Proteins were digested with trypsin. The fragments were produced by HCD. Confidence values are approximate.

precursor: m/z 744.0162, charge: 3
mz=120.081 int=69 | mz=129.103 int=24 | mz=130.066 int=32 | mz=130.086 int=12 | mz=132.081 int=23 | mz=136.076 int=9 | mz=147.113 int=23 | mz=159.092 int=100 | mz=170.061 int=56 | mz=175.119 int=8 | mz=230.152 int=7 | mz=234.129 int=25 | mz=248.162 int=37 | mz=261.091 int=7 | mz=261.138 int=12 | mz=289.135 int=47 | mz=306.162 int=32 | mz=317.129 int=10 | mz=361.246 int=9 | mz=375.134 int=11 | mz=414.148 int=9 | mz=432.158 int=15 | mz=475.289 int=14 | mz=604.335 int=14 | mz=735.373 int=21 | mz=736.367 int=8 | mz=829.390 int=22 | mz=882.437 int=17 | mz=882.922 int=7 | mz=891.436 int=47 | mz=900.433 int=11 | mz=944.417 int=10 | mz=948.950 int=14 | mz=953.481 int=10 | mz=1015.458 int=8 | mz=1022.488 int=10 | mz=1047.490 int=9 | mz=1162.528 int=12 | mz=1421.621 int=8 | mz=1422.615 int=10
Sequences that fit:
1. WFDPLRESMDAFMENITK	secure, 99%
Matched intensity: 59% | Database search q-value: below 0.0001 | Order taken from the database: P4-D10
Annotated peaks: {"y1 +K": 147.11, "y2 +T": 248.16, "y3 +I": 361.25, "y4 +N": 475.29, "y5 +E": 604.34, "y6 +M": 735.37, "y7 +F": 882.44, "y8 +A": 953.48, "y15^2+": 891.44, "y16^2+ +D": 948.95, "y17^2+ +F": 1022.49, "y1-18": 129.10, "y1-17": 130.09, "y2-18": 230.15, "y15-17^2+": 882.92, "a2": 306.16, "internal-ME": 261.09, "internal-MEN": 375.13, "Imm-F": 120.08, "Imm-W": 159.09}